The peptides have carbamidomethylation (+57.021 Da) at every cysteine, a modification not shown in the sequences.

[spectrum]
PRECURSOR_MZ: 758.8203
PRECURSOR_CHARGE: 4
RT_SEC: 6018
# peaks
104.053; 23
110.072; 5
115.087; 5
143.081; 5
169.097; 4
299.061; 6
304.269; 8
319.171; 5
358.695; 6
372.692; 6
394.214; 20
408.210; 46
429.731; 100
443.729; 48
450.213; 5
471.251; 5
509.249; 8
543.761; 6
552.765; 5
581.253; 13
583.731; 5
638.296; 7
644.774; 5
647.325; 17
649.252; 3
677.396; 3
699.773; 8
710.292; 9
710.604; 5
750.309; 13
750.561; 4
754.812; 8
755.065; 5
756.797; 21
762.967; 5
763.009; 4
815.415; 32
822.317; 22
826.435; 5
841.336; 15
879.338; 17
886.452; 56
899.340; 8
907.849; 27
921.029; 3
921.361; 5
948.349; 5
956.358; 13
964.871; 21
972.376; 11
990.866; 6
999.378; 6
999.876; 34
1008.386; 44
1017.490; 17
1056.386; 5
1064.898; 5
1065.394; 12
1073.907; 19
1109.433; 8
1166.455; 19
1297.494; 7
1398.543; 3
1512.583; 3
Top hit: AALTH[Oxidation]HPAAMSNGNMNTMGHMMEMMGSR (prob. 50%); else AALTHH[Oxidation]PAAMSNGNMNTMGHMMEMMGSR (prob. 50%)
Protein: Cyclic AMP-responsive element-binding protein 5 (CREB5, Q02930)
Taxon: Homo sapiens
Neutral mass: 3031.252 Da
Marked peaks (top candidate): 319.171 [y3] | 450.213 [y4] | 581.253 [y5] | 710.292 [y6] | 841.336 [y7] | 972.376 [y8] | 1109.433 [y9] | 1166.455 [y10] | 583.731 [y10++] | 1297.494 [y11] | 649.252 [y11++] | 1398.543 [y12] | 699.773 [y12++] | 1512.583 [y13] | 756.797 [y13++] | 822.317 [y14++] | 879.338 [y15++] | 907.849 [y16++] | 964.871 [y17++] | 1008.386 [y18++] | 1073.907 [y19++] | 143.081 [b2] | 647.325 [b6] | 372.692 [b7++] | 815.415 [b8] | 408.210 [b8++] | 886.452 [b9] | 443.729 [b9++] | 1017.490 [b10] | 509.249 [b10++] | 552.765 [b11++] | 638.296 [b13++] | 899.340 [y16-NH3++] | 956.358 [y17-NH3++] | 999.378 [y18-H2O++] | 999.876 [y18-NH3++] | 1064.898 [y19-H2O++] | 1065.394 [y19-NH3++] | 543.761 [b11-H2O++] | 115.087 [a2] | 169.097 [int(PA)] | 104.053 [imm. M] | 110.072 [imm. H]

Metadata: organism=Homo sapiens. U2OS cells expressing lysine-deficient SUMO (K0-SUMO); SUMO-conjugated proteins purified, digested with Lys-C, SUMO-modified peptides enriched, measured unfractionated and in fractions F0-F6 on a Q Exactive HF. Fragment ions were generated by HCD.